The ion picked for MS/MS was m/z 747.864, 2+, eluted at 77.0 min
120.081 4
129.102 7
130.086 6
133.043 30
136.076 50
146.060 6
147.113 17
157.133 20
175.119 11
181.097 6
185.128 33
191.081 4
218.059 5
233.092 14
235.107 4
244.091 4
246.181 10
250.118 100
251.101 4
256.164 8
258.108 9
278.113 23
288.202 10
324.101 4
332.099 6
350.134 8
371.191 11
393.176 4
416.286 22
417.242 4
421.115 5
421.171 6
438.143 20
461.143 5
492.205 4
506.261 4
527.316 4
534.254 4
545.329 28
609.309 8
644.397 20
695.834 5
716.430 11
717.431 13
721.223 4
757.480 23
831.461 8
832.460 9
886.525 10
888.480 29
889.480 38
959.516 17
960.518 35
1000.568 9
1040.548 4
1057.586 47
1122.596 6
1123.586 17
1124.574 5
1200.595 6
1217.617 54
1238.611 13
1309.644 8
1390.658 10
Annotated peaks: y1+ = 147.113 | y2+ = 246.181 | y4+ = 416.286 | y5+ = 545.329 | y6+ = 644.397 | y7+ = 757.480 | y8+ = 886.525 | y9+ = 1000.568 | y10+ = 1057.586 | y11+ = 1217.617 | y11++ = 609.309 | b2+ = 278.113 | b3+ = 438.143 | y1-H2O+ = 129.102 | y1-NH3+ = 130.086 | y5-H2O+ = 527.316 | y11-NH3+ = 1200.595 | b3-NH3+ = 421.115 | b6-NH3+ = 721.223 | a2+ = 250.118 | int C[+57.0215]G = 218.059 | int NE = 244.091 | int YC[+57.0215] = 324.101 | int C[+57.0215]GN = 332.099 | int C[+57.0215]GNE = 461.143 | imm C(cam) = 133.043 | imm Y = 136.076
Likeliest peptide: NYC[+57.0215]GNELVEGLVK [very high]
PTMs: carbamidomethylation on C3 | Calculated monoisotopic mass: 1493.7184 Da | Share of listed intensity explained: 57% | Taxon: Marchantia polymorpha | Measured neutral mass: 1493.713 Da | Order taken from the database: N1-Y2, G10-L11

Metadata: The sample was taken from Marchantia polymorpha. The sample: run type: fraction series; material: thallus with rhizoids; pooled conditions: Tak-1, Tak-2, Mpfer-1, Mpmri-1; extract: strong cation exchange fractionation; fraction: SCX fraction 5. Digested with trypsin. Note that the data were acquired on Q Exactive Plus with HCD fragmentation.